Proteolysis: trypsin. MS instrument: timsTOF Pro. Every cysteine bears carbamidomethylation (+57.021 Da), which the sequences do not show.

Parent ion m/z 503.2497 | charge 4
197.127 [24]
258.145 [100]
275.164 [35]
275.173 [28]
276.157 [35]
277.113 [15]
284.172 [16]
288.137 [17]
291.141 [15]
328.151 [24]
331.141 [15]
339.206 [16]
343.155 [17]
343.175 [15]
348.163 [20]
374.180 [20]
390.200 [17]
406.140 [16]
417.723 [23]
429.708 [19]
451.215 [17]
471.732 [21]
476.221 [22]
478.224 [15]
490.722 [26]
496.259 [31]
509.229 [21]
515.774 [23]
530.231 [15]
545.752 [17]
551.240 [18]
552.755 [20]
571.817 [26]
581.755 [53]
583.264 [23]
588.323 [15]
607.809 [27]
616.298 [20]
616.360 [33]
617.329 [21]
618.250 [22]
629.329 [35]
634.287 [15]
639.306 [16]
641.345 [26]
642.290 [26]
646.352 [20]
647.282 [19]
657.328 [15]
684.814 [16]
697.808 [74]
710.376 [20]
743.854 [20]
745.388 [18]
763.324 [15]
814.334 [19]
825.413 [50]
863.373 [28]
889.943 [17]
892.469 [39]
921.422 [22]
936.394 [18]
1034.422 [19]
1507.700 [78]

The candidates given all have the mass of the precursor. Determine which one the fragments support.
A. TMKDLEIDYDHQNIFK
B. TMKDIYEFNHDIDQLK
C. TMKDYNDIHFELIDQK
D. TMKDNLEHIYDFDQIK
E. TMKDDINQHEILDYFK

C - TMKDYNDIHFELIDQK. Count of matched b and y ions: 1 for A, 4 for B, 9 for C, 2 for D and 3 for E.

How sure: almost certain, 99%
Peak identities:
275.173 y2
390.200 y3
616.360 y5
892.469 y7
571.817 y9^2+
629.329 y10^2+
476.221 b4
697.808 b11^2+
1507.700 b12
258.145 y2-NH3
343.175 b3-H2O
551.240 b9-NH3^2+